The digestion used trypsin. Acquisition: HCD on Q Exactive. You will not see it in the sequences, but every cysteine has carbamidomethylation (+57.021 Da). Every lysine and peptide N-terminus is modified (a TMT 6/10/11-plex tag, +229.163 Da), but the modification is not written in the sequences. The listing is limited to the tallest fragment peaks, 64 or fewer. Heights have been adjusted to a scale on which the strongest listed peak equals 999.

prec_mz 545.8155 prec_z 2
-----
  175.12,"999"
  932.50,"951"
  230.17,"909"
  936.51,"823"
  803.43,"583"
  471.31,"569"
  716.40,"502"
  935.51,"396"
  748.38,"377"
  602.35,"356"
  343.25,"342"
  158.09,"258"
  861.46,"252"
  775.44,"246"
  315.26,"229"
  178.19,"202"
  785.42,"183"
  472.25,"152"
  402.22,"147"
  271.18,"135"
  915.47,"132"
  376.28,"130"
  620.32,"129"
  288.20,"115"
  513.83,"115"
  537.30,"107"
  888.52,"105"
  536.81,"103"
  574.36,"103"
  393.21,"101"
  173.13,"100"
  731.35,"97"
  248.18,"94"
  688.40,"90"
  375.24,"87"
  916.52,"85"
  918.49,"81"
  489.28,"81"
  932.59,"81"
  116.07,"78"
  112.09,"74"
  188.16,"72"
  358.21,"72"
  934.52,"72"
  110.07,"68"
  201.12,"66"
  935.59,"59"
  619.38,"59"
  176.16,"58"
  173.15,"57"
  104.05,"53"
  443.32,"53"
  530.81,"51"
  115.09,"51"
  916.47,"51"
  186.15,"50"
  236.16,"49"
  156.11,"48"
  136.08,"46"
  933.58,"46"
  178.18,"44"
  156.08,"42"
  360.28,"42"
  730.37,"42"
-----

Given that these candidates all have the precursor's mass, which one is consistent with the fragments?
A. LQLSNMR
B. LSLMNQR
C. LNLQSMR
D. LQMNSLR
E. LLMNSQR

Candidate D.

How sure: almost certain
Peak assignments: imm(M) = 104.05; imm(R-NH3) = 112.09; y1-NH3 = 158.09; SL-CO internal = 173.13; y1 = 175.12; SL internal = 201.12; cleaved tag = 230.17; y2-NH3 = 271.18; y2 = 288.20; a1 = 315.26; b1 = 343.25; y3-NH3 = 358.21; y3 = 375.24; a2 = 443.32; b2 = 471.31; y4-NH3 = 472.25; y4 = 489.28; parent-H2O^2+ = 536.81; parent-NH3^2+ = 537.30; a3 = 574.36; b3 = 602.35; y5 = 620.32; a4 = 688.40; b4 = 716.40; y6-H2O = 730.37; y6-NH3 = 731.35; y6 = 748.38; a5 = 775.44; b5-H2O = 785.42; b5 = 803.43; a6 = 888.52; b6 = 916.52